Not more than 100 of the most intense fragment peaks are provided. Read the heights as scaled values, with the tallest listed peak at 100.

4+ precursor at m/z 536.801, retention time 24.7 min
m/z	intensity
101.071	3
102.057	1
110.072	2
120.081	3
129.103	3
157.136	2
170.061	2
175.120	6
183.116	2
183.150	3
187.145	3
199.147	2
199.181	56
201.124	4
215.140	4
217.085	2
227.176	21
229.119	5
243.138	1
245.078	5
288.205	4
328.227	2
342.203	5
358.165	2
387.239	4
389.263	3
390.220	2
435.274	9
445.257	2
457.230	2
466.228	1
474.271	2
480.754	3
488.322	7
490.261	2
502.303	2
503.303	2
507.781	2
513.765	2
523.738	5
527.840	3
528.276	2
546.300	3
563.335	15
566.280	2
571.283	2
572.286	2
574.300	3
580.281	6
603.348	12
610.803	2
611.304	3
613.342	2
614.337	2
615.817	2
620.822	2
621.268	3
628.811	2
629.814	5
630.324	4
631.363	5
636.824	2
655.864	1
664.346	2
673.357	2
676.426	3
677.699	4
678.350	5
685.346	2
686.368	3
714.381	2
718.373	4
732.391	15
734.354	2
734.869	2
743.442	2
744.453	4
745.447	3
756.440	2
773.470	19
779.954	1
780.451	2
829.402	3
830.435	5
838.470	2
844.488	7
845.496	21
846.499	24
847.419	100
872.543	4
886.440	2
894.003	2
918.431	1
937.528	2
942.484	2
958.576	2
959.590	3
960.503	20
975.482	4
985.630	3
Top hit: IDEVEHNGHKIVPIQFLR [99%]
Cleavages seen: 13 of 17
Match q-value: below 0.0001
Organism: Nitratidesulfovibrio vulgaris
Order taken from the database: H6-K10
Fragment ions:
- 101.071: imm Q
- 102.057: imm E
- 110.072: imm H
- 120.081: imm F
- 175.120: y1+
- 201.124: a2+
- 229.119: b2+
- 288.205: y2+
- 358.165: b3+
- 387.239: y6++
- 435.274: y3+
- 457.230: b4+
- 490.261: b13+++
- 502.303: int IQFL
- 546.300: y4-NH3+
- 563.335: y4+
- 571.283: b10-H2O++
- 580.281: b10++
- 636.824: b11++
- 676.426: y5+
- 677.699: y17+++
- 686.368: b12++
- 756.440: y6-NH3+
- 773.470: y6+
- 779.954: y13++
- 780.451: y13++ isotope
- 844.488: y14++
- 872.543: y7+
- 894.003: y15++
- 985.630: y8+

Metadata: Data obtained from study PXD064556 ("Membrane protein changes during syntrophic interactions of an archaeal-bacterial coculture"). Organisms in this study: Nitratidesulfovibrio vulgaris str. Hildenborough and Methanococcus maripaludis S2. Experimental condition: material: whole cells; medium: CCMA medium, anaerobic, 37 °C; time: stationary phase. Digestion was done with trypsin. Acquisition details: instrument Orbitrap Exploris 480, fragmentation HCD.